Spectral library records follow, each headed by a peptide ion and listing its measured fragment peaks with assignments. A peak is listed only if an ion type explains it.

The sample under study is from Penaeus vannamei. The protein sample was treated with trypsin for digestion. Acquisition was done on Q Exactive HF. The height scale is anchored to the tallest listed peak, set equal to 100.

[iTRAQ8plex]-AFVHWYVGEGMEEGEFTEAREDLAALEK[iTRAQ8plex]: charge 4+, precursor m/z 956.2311
110.07; 48 imm. H | 136.08; 12 imm. Y | 159.09; 66 imm. W | 187.07; 6 int(GE) | 305.21; 13 whole tag | 322.15; 9 int(WY-28) | 350.15; 8 int(WY) | 376.25; 13 b1
380.22; 100 b4^2+ | 451.32; 37 y1 | 473.26; 87 b5^2+ | 523.32; 21 b2 | 554.80; 63 b6^2+ | 580.36; 15 y2 | 594.39; 6 a3 | 604.33; 25 b7^2+
622.38; 54 b3 | 632.84; 13 b8^2+ | 693.44; 9 y3 | 697.36; 11 b9^2+ | 710.41; 6 y10^2+ | 725.87; 19 b10^2+ | 731.45; 8 a4 | 759.44; 50 b4
764.48; 7 y4 | 855.91; 5 b12^2+ | 898.99; 5 y13^2+ | 899.49; 7 y13^2+ isotope | 920.43; 5 b13^2+ | 945.53; 7 b5 | 948.61; 8 y6 | 992.02; 15 y15^2+
1056.54; 11 y16^2+ | 1108.59; 5 b6 | 1121.07; 8 y17^2+ | 1215.10; 15 y19^2+ | 1308.12; 23 y21^2+ | 1357.66; 11 y22^2+ | 1439.19; 7 y23^2+
Match probability: 99%

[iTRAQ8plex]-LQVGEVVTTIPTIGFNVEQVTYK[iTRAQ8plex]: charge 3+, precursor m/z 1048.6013
136.08; 55 imm. Y | 305.21; 63 whole tag | 418.29; 86 b1 | 451.32; 93 y1 | 546.35; 47 b2 | 614.38; 31 y2 | 645.42; 59 b3 | 715.43; 53 y3
814.49; 24 y4 | 831.49; 85 b5 | 930.56; 100 b6 | 1029.62; 42 b7 | 1071.59; 38 y6 | 1213.71; 52 b9-18 | 1214.70; 40 b9-17 | 1326.78; 40 b10-18
Match probability: 99%

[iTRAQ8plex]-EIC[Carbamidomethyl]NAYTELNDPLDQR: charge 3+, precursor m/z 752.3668
102.06; 15 imm. E | 133.04; 14 imm. C(cam) | 136.08; 86 imm. Y | 175.12; 42 y1 | 266.15; 13 y4^2+ | 303.18; 88 y2 | 434.25; 47 b1 | 547.34; 32 b2
628.34; 100 y5 | 707.37; 21 b3 | 821.41; 32 b4 | 857.41; 21 y7 | 892.45; 37 b5 | 970.49; 19 y8 | 1200.60; 13 y10
Match probability: 99%

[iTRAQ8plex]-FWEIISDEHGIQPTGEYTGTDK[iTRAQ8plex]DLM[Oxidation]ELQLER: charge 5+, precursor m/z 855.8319
102.06; 17 imm. E | 110.07; 19 imm. H | 136.08; 78 imm. Y | 159.09; 24 imm. W | 171.11; 12 int(GI) | 175.12; 23 y1 | 199.11; 10 int(PT) | 265.12; 8 int(YT)
304.16; 7 y2 | 385.17; 17 int(PTGE) | 417.25; 13 y3 | 452.28; 39 b1 | 545.30; 17 y4 | 638.36; 21 b2 | 658.39; 14 y5 | 731.37; 11 b9^2+
759.88; 35 b10^2+ | 765.94; 7 y10-64^2+ | 767.41; 54 b3 | 787.43; 16 y6 | 797.94; 12 y10^2+ | 816.42; 30 b11^2+ | 870.47; 9 y7-64 | 871.45; 7 b12-18^2+
880.46; 100 b12^2+ | 902.49; 16 y13-64^2+ | 934.49; 38 y13^2+ | 953.01; 12 y14-64^2+ | 985.01; 24 y14^2+ | 993.56; 9 b5 | 1034.55; 6 y15-64^2+ | 1047.55; 6 y8
1066.55; 14 y15^2+ | 1072.54; 20 b16^2+ | 1159.58; 9 y17^2+ | 1195.63; 10 b7 | 1324.68; 7 b8
Match probability: 99%

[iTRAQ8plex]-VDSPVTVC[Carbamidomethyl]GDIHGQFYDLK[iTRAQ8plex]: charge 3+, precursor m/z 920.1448
110.07; 100 imm. H | 133.04; 10 imm. C(cam) | 136.08; 16 imm. Y | 195.09; 13 int(HG) | 251.15; 15 int(IH) | 323.15; 9 int(HGQ) | 333.09; 21 int(C[Carbamidomethyl]GD) | 376.29; 9 a1
404.28; 70 b1 | 451.32; 79 y1 | 519.31; 96 b2 | 564.40; 56 y2 | 606.34; 40 b3 | 656.35; 34 y8^2+ | 679.43; 19 y3 | 712.89; 12 y9^2+
792.90; 20 b12^2+ | 802.47; 23 b5 | 821.41; 12 b13^2+ | 842.50; 21 y4 | 878.94; 9 y12^2+ | 903.51; 19 b6 | 984.56; 9 b7-18 | 989.56; 19 y5
1002.58; 22 b7 | 1098.02; 11 b17^2+ | 1117.61; 8 y6 | 1120.57; 12 y17^2+ | 1174.64; 51 y7 | 1311.70; 19 y8 | 1334.65; 37 b10 | 1447.74; 20 b11
Match probability: 99%

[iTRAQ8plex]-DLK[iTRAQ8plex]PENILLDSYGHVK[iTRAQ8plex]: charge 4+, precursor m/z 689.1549
110.07; 83 imm. H | 136.08; 30 imm. Y | 167.09; 12 int(GH-28) | 195.09; 9 int(GH) | 305.21; 23 whole tag | 341.15; 19 int(PEN) | 344.22; 30 y3^2+ | 372.74; 14 y4^2+
420.24; 44 b1 | 451.32; 100 y1 | 483.31; 60 b3^2+ | 497.78; 14 y6^2+ | 533.32; 14 b2 | 550.39; 50 y2 | 596.36; 17 b5^2+ | 653.38; 34 b6^2+
687.45; 11 y3 | 709.93; 40 b7^2+ | 744.47; 19 y4 | 766.47; 27 b8^2+ | 823.01; 10 b9^2+ | 880.52; 24 b10^2+ | 886.49; 27 y13-17^2+ | 915.04; 9 b11-18^2+
915.53; 6 b11-17^2+ | 924.04; 8 b11^2+ | 965.62; 7 b3 | 994.57; 9 y6 | 1034.08; 13 b13^2+ | 1109.59; 11 y7
Match probability: 99%